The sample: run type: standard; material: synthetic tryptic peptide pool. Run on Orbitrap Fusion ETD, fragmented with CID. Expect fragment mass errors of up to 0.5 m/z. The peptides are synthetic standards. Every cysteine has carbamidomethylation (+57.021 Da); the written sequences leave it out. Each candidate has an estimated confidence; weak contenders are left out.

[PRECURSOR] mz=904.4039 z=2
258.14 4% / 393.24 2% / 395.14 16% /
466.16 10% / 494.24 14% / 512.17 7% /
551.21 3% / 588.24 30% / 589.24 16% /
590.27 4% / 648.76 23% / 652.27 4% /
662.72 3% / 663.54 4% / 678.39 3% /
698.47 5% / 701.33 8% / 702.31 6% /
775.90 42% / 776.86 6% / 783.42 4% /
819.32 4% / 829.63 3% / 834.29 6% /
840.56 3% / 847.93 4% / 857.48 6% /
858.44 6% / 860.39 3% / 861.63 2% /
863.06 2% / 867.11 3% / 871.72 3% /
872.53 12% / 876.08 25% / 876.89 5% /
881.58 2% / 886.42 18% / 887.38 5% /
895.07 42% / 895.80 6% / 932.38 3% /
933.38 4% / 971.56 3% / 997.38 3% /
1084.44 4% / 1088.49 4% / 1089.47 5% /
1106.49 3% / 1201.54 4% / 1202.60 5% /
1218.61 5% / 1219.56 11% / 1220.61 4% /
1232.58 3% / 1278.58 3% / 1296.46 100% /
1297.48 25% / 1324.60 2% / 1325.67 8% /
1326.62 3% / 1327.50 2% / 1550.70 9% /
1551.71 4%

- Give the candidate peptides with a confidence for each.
  EPWVPDSVDMTSAM(+15.99)AR
Confidence in the match: 0.99
Lower-ranked matches: none in contention

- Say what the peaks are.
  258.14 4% [none] / 393.24 2% [y3] / 395.14 16% [b3-H2O] /
466.16 10% [none] / 494.24 14% [b4-H2O] / 512.17 7% [b4] /
551.21 3% [y5] / 588.24 30% [none] / 589.24 16% [none] /
590.27 4% [none] / 648.76 23% [y12²⁺] / 652.27 4% [y6] /
662.72 3% [none] / 663.54 4% [none] / 678.39 3% [none] /
698.47 5% [y13²⁺] / 701.33 8% [none] / 702.31 6% [none] /
775.90 42% [none] / 776.86 6% [none] / 783.42 4% [none] /
819.32 4% [none] / 829.63 3% [none] / 834.29 6% [none] /
840.56 3% [none] / 847.93 4% [none] / 857.48 6% [none] /
858.44 6% [none] / 860.39 3% [none] / 861.63 2% [none] /
863.06 2% [none] / 867.11 3% [none] / 871.72 3% [none] /
872.53 12% [none] / 876.08 25% [none] / 876.89 5% [none] /
881.58 2% [none] / 886.42 18% [none] / 887.38 5% [none] /
895.07 42% [parent-H2O²⁺] / 895.80 6% [none] / 932.38 3% [none] /
933.38 4% [none] / 971.56 3% [none] / 997.38 3% [none] /
1084.44 4% [y10] / 1088.49 4% [none] / 1089.47 5% [none] /
1106.49 3% [none] / 1201.54 4% [none] / 1202.60 5% [none] /
1218.61 5% [none] / 1219.56 11% [none] / 1220.61 4% [none] /
1232.58 3% [none] / 1278.58 3% [y12-H2O] / 1296.46 100% [y12] /
1297.48 25% [y12 iso1] / 1324.60 2% [none] / 1325.67 8% [none] /
1326.62 3% [none] / 1327.50 2% [none] / 1550.70 9% [none] /
1551.71 4% [none]